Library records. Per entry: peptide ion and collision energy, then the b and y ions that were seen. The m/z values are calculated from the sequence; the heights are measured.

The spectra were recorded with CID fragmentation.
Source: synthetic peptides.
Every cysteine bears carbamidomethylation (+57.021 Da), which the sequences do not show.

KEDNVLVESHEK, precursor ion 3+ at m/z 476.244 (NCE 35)
-----
147.1128 2.21 <y1>
187.0895 0.23 <b3²⁺>
207.1108 0.78 <y3²⁺>
244.1110 0.30 <b4²⁺>
250.6268 4.12 <y4²⁺>
258.1448 5.94 <b2>
276.1554 5.83 <y2>
293.6452 3.55 <b5²⁺>
315.1481 6.13 <y5²⁺>
350.1872 13.83 <b6²⁺>
364.6823 30.18 <y6²⁺>
373.1718 0.66 <b3>
399.7214 5.91 <b7²⁺>
413.2143 4.33 <y3>
421.2243 22.28 <y7²⁺>
464.2427 19.87 <b8²⁺>
470.7585 74.32 <y8²⁺>
487.2147 10.44 <b4>
500.2463 26.10 <y4>
507.7588 0.84 <b9²⁺>
576.2882 8.25 <b10²⁺>
585.2935 9.10 <y10²⁺>
586.2831 92.43 <b5>
629.2889 84.77 <y5>
640.8095 19.93 <b11²⁺>
649.8148 42.72 <y11²⁺>
699.3672 46.83 <b6>
728.3574 100.00 <y6>
798.4356 6.44 <b7>
841.4414 12.42 <y7>
927.4782 1.66 <b8>
1014.5102 1.68 <b9>
-----

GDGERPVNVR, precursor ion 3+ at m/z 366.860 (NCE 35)
-----
137.5973 0.29 <y2²⁺>
173.0557 18.52 <b2>
175.1190 3.30 <y1>
194.6188 3.09 <y3²⁺>
230.0771 1.98 <b3>
244.1530 0.76 <y4²⁺>
258.1141 1.33 <b5²⁺>
274.1874 6.77 <y2>
306.6404 1.08 <b6²⁺>
356.1747 3.35 <b7²⁺>
359.1198 2.10 <b4>
370.7299 100.00 <y6²⁺>
388.2303 29.42 <y3>
435.2512 8.20 <y7²⁺>
462.7303 4.03 <b9²⁺>
463.7620 95.70 <y8²⁺>
487.2987 3.70 <y4>
515.2208 0.90 <b5>
521.2755 1.86 <y9²⁺>
584.3515 6.26 <y5>
612.2736 0.04 <b6>
711.3420 0.05 <b7>
740.4526 0.01 <y6>
825.3849 0.03 <b8>
-----

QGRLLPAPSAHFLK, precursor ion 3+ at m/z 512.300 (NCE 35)
-----
147.1128 0.72 <y1>
186.0873 0.51 <b2>
228.1399 0.79 <b4²⁺>
260.1969 0.81 <y2>
284.6819 2.64 <b5²⁺>
308.1843 0.42 <y5²⁺>
333.2083 14.27 <b6²⁺>
342.1884 1.13 <b3>
351.7003 0.27 <y6²⁺>
368.7269 28.59 <b7²⁺>
400.2267 100.00 <y7²⁺>
407.2653 5.19 <y3>
417.2532 4.62 <b8²⁺>
435.7452 1.73 <y8²⁺>
460.7693 19.06 <b9²⁺>
484.2716 18.71 <y9²⁺>
496.2878 2.74 <b10²⁺>
544.3242 4.70 <y4>
564.8173 21.86 <b11²⁺>
568.3566 21.85 <b5>
597.3557 0.57 <y11²⁺>
615.3613 5.12 <y5>
638.3515 4.08 <b12²⁺>
665.4093 0.62 <b6>
675.4062 2.38 <y12²⁺>
694.8935 10.27 <b13²⁺>
702.3933 10.64 <y6>
703.9170 8.21 <y13²⁺>
736.4464 47.92 <b7>
799.4461 47.12 <y7>
833.4992 0.06 <b8>
870.4832 3.85 <y8>
920.5312 0.26 <b9>
967.5359 3.46 <y9>
991.5684 0.13 <b10>
-----

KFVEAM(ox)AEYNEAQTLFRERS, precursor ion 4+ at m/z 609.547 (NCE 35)
-----
183.1031 0.35 <y4³⁺>
188.1232 0.07 <b3²⁺>
196.1004 0.21 <y3²⁺>
232.1259 0.09 <y5³⁺>
262.1510 0.90 <y2>
269.8206 0.86 <y6³⁺>
274.1510 0.77 <y4²⁺>
276.1707 1.21 <b2>
288.1630 0.72 <b5²⁺>
346.1893 0.53 <y8³⁺>
347.6852 4.24 <y5²⁺>
361.6807 13.82 <b6²⁺>
375.2391 5.52 <b3>
391.1936 1.35 <y3>
397.1993 4.82 <b7²⁺>
404.2272 1.81 <y6²⁺>
412.8826 1.93 <y10³⁺>
450.8969 8.24 <y11³⁺>
454.7511 3.46 <y7²⁺>
461.7206 15.03 <b8²⁺>
504.2816 12.01 <b4>
505.2513 24.37 <y12³⁺>
518.7803 11.86 <y8²⁺>
543.2523 17.65 <b9²⁺>
547.2947 5.87 <y4>
548.2655 14.28 <y13³⁺>
554.2989 45.24 <y9²⁺>
571.9445 18.93 <y14³⁺>
575.3188 30.52 <b5>
600.2737 38.13 <b10²⁺>
618.8202 14.18 <y10²⁺>
644.6354 8.58 <y16³⁺>
664.7950 22.74 <b11²⁺>
675.8417 67.14 <y11²⁺>
682.3314 1.97 <b17³⁺>
687.6496 2.42 <y17³⁺>
694.3631 2.55 <y5>
700.3135 4.27 <b12²⁺>
720.6724 3.82 <y18³⁺>
722.3542 15.82 <b6>
725.3456 1.70 <b18³⁺>
757.3734 100.00 <y12²⁺>
764.3428 8.21 <b13²⁺>
769.6952 9.27 <y19³⁺>
777.3793 4.89 <b19³⁺>
793.3913 13.05 <b7>
807.4471 2.03 <y6>
821.8947 40.70 <y13²⁺>
857.4132 33.35 <y14²⁺>
871.4087 2.49 <b15²⁺>
908.4948 0.53 <y7>
922.4339 13.11 <b8>
966.4495 1.11 <y16²⁺>
1030.9707 0.56 <y17²⁺>
1036.5535 0.11 <y8>
1080.5049 0.33 <y18²⁺>
1085.4972 2.29 <b9>
1087.5148 0.84 <b18²⁺>
1107.5906 0.09 <y9>
1165.5653 0.04 <b19²⁺>
1199.5402 0.23 <b10>
1350.6760 0.03 <y11>
1399.6199 0.03 <b12>
1513.7394 0.04 <y12>
-----

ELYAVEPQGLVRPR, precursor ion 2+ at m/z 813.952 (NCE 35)
-----
243.1339 2.20 <b2>
272.1717 11.58 <y2>
406.1973 7.10 <b3>
413.2563 4.30 <y7²⁺>
428.2728 4.07 <y3>
461.7827 100.00 <y8²⁺>
477.2344 11.10 <b4>
526.3040 6.96 <y9²⁺>
527.3412 5.37 <y4>
576.3028 13.54 <b5>
611.3568 16.16 <y11²⁺>
640.4253 3.03 <y5>
678.3695 1.69 <b12²⁺>
692.8884 15.36 <y12²⁺>
697.4468 15.64 <y6>
705.3454 8.33 <b6>
749.4304 73.49 <y13²⁺>
802.3981 1.65 <b7>
825.5054 2.68 <y7>
922.5581 94.14 <y8>
930.4567 1.33 <b8>
987.4782 1.37 <b9>
1051.6007 17.82 <y9>
1100.5623 1.17 <b10>
1150.6691 7.35 <y10>
1199.6306 2.86 <b11>
1221.7062 5.06 <y11>
1355.7318 15.88 <b12>
1384.7695 1.11 <y12>
1452.7845 4.59 <b13>
1497.8536 0.14 <y13>
-----

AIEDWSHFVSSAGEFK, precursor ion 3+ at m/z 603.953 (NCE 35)
-----
185.1284 4.37 <b2>
212.1155 0.10 <y3²⁺>
276.1448 0.15 <y5²⁺>
294.1812 1.34 <y2>
314.1711 1.57 <b3>
319.6609 0.25 <y6²⁺>
363.1768 2.20 <y7²⁺>
412.7111 0.11 <y8²⁺>
423.2238 0.49 <y3>
429.1980 1.46 <b4>
480.2453 7.32 <y4>
486.2453 0.47 <y9²⁺>
493.7220 2.57 <b8²⁺>
543.2562 18.46 <b9²⁺>
551.2824 2.53 <y5>
554.7747 2.11 <y10²⁺>
586.7722 7.32 <b10²⁺>
598.2908 1.56 <y11²⁺>
615.2773 0.65 <b5>
630.2882 1.24 <b11²⁺>
638.3144 4.51 <y6>
665.8068 2.55 <b12²⁺>
691.3304 5.41 <y12²⁺>
702.3093 0.64 <b6>
725.3464 27.56 <y7>
748.8439 15.94 <y13²⁺>
758.8388 2.84 <b14²⁺>
813.3652 100.00 <y14²⁺>
824.4149 1.89 <y8>
832.3730 1.13 <b15²⁺>
839.3682 1.12 <b7>
869.9072 1.49 <y15²⁺>
971.4833 1.30 <y9>
986.4366 3.59 <b8>
1085.5051 1.95 <b9>
1172.5371 0.26 <b10>
1259.5691 0.10 <b11>
-----

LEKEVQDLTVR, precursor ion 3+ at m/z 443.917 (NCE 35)
-----
175.1190 3.78 <y1>
186.1181 0.04 <b3²⁺>
188.1212 0.85 <y3²⁺>
243.1339 33.50 <b2>
250.6394 0.31 <b4²⁺>
274.1874 16.82 <y2>
300.1736 3.16 <b5²⁺>
302.1767 2.28 <y5²⁺>
364.2029 37.13 <b6²⁺>
366.2060 10.43 <y6²⁺>
371.2289 1.13 <b3>
375.2350 97.36 <y3>
415.7402 2.81 <y7²⁺>
421.7163 34.91 <b7²⁺>
478.2584 16.93 <b8²⁺>
480.2614 0.26 <y8²⁺>
488.3191 34.57 <y4>
500.2715 2.26 <b4>
528.7822 5.90 <b9²⁺>
544.3090 100.00 <y9²⁺>
578.3164 0.36 <b10²⁺>
599.3399 23.68 <b5>
603.3461 79.98 <y5>
608.8303 68.02 <y10²⁺>
727.3985 6.89 <b6>
731.4046 2.42 <y6>
830.4730 0.76 <y7>
842.4254 14.50 <b7>
955.5095 1.05 <b8>
959.5156 2.11 <y8>
1056.5571 0.24 <b9>
-----

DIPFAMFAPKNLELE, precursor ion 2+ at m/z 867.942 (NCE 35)
-----
261.1445 5.05 <y2>
326.1711 0.26 <b3>
390.1871 1.50 <y3>
457.2531 0.40 <y8²⁺>
473.2395 1.00 <b4>
503.2711 0.90 <y4>
544.2766 7.08 <b5>
596.3076 0.72 <y10²⁺>
617.3141 1.70 <y5>
673.3523 3.64 <b12²⁺>
675.3171 8.67 <b6>
705.3603 0.98 <y12²⁺>
737.8736 60.60 <b13²⁺>
745.4091 6.21 <y6>
753.8867 85.69 <y13²⁺>
794.4156 100.00 <b14²⁺>
810.4287 10.80 <y14²⁺>
822.3855 16.77 <b7>
842.4618 56.64 <y7>
893.4226 26.49 <b8>
913.4989 26.68 <y8>
990.4753 0.91 <b9>
1060.5674 18.20 <y9>
1118.5703 2.38 <b10>
1191.6078 9.50 <y10>
1232.6133 2.35 <b11>
1262.6449 3.70 <y11>
1345.6973 7.82 <b12>
1409.7134 0.66 <y12>
1474.7399 28.69 <b13>
1506.7661 1.56 <y13>
1587.8240 1.47 <b14>
1619.8502 0.03 <y14>
-----